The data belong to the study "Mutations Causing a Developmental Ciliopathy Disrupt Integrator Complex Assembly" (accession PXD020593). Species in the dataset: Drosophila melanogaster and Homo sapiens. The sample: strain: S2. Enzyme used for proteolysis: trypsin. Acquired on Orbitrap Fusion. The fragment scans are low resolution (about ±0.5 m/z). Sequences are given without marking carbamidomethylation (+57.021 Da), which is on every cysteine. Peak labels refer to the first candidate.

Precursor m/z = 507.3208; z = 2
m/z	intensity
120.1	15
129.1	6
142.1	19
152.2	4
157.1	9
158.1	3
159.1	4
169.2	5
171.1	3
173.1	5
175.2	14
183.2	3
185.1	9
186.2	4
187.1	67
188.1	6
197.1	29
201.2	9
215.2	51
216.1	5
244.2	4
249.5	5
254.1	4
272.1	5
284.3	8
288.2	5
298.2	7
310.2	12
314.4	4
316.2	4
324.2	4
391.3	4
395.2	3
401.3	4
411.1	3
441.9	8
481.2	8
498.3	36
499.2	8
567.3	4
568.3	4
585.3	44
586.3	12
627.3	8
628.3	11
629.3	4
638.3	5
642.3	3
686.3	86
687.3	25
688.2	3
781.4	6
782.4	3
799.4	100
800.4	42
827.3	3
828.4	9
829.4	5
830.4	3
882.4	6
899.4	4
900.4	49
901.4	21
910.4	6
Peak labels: 799.4 y7+, 686.3 y6+, 187.1 a2+, 215.2 b2+, 900.4 y8+, 585.3 y5+, 800.4 y7+ M+1, 197.1 b2-H2O+, 687.3 y6+ M+1, 901.4 y8+ M+1, 175.2 y1+, 586.3 y5+ M+1, 310.2 b3-H2O+, 157.1 y1-H2O+, 481.2 y4-NH3+, 781.4 y7-H2O+, 882.4 y8-H2O+, 288.2 y2+, 567.3 y5-H2O+, 401.3 y3+, 411.1 b4-H2O+
Best candidate: ITLTSPLLR, probability 99%
Calculated monoisotopic mass: 1012.6281 Da
Share of listed intensity explained: 68%
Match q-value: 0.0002
Neutral mass: 1012.627 Da
Order not shown by the fragments: S5-P6